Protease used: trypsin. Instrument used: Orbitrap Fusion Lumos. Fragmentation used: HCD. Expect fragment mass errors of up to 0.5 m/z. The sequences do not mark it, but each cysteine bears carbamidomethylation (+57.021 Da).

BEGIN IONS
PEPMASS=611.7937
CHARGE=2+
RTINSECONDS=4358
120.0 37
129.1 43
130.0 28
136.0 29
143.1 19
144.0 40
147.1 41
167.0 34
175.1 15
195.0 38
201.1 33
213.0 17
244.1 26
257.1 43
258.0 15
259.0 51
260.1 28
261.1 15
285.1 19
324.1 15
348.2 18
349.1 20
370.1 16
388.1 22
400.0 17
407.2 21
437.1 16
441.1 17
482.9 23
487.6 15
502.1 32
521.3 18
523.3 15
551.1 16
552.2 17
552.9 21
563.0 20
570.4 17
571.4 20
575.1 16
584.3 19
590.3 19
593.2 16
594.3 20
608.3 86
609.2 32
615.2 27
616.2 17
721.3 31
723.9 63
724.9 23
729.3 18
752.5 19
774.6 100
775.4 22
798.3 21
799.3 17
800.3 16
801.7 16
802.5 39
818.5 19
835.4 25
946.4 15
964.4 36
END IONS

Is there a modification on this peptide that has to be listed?
Yes. On the peptide: cyclisation to pyroglutamate on the N-terminus and oxidation on M2.

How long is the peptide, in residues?
10 residues in total.

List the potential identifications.
[Gln->pyro-Glu]-QM[Oxidation]ENISNFLK [0.99]

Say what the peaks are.
120.0 [F immonium] | 129.1 [y1-H2O] | 147.1 [y1] | 259.0 [b2] | 260.1 [y2] | 370.1 [b3-H2O] | 388.1 [b3] | 407.2 [y3] | 482.9 [y8++] | 502.1 [b4] | 521.3 [y4] | 590.3 [y5-H2O] | 608.3 [y5] | 609.2 [y5 iso1] | 615.2 [b5] | 721.3 [y6] | 798.3 [b7-H2O] | 835.4 [y7] | 964.4 [y8]

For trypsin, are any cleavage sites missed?
No.

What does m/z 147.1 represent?
The ion y1 gives the peak at m/z 147.1; it corresponds to the last residue (K), charge 1+.